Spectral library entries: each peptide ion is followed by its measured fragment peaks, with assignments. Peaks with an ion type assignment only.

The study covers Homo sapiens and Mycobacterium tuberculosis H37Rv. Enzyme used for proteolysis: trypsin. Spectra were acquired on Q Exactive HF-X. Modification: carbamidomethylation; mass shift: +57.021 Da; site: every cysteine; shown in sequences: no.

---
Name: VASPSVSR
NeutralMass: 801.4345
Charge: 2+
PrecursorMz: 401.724
msms:
  112.087: 10  # Imm-R-17
  143.118: 54  # a2
  158.093: 21  # y1-17
  171.113: 56  # b2
  175.119: 100  # y1
  245.124: 5  # y2-17
  258.145: 9  # b3
  262.151: 15  # y2
  273.156: 65  # y5^2
  307.667: 32  # y6-18^2
  316.673: 9  # y6^2
  361.220: 10  # y3
  430.241: 6  # y4-18
  448.253: 35  # y4
  545.305: 69  # y5
  632.337: 85  # y6
  703.375: 35  # y7
Match confidence: 99%

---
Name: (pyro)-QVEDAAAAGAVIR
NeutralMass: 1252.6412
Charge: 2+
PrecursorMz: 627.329
msms:
  101.071: 66  # Imm-Q
  175.119: 33  # y1
  183.113: 23  # a2
  211.108: 26  # b2
  455.177: 83  # b4
  515.329: 66  # y5
  526.210: 51  # b5
  586.366: 70  # y6
  597.250: 27  # b6
  657.404: 100  # y7
  728.442: 81  # y8
  799.477: 18  # y9
  914.505: 19  # y10
Match confidence: 99%

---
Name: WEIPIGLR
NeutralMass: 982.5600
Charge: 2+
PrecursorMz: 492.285
msms:
  159.092: 33  # Imm-W
  175.119: 11  # y1
  278.185: 14  # y5^2
  288.134: 17  # a2
  316.130: 58  # b2
  538.333: 11  # y5-17
  555.362: 100  # y5
  668.445: 49  # y6
  797.488: 33  # y7
Match confidence: 98%